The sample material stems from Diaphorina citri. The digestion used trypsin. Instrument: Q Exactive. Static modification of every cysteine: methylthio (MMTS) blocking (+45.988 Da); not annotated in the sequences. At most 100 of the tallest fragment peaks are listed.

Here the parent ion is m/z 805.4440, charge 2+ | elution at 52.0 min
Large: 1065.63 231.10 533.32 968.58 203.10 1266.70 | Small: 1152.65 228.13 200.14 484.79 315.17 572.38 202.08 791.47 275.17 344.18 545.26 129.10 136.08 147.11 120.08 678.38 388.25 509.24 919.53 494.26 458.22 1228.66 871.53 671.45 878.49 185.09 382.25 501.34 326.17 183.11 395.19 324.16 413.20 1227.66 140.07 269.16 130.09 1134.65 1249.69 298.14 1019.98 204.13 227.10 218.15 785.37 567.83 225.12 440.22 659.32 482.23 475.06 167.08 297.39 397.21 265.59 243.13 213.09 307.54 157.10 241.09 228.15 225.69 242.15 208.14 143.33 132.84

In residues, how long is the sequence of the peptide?
It has 16 residues.

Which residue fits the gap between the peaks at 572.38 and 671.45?
It works out to 99.07, which fits valine (V) (residue mass 99.07).

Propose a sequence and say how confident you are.
TELNSPPEAVALLGAK (0.99)

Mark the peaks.
129.10  y1-18
130.09  y1-17
147.11  y1
157.10  internal SP-28
167.08  internal SP-18
185.09  internal SP
200.14  y2-18
202.08  internal NS
203.10  a2
213.09  b2-18
218.15  y2
225.12  internal EL-18
227.10  internal PE
228.13  internal LN
231.10  b2
242.15  internal AVA
243.13  internal EL
275.17  y3
298.14  internal PEA
315.17  internal LNS
324.16  internal PPE
326.17  b3-18
344.18  b3
388.25  y4
395.19  internal PPEA
397.21  internal PEAV
440.22  b4-18
458.22  b4
484.79  y10^2
494.26  internal PPEAV
501.34  y5
533.32  y11^2
545.26  b5
567.83  y12-18^2
572.38  y6
671.45  y7
871.53  y9
968.58  y10
1065.63  y11
1134.65  y12-18
1152.65  y12
1249.69  y13-17
1266.70  y13

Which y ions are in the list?
y1, y2, y3, y4, y5, y6, y7, y9, y10, y11, y12 and y13.

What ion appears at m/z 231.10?
The m/z 231.10 peak is b2, meaning the first 2 residues (TE), charge 1+.

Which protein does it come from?
Uncharacterized protein LOC103519182 (LOC103519182, A0A1S3DIB7), residues 41 to 56 (other genes whose proteins hold it: 3).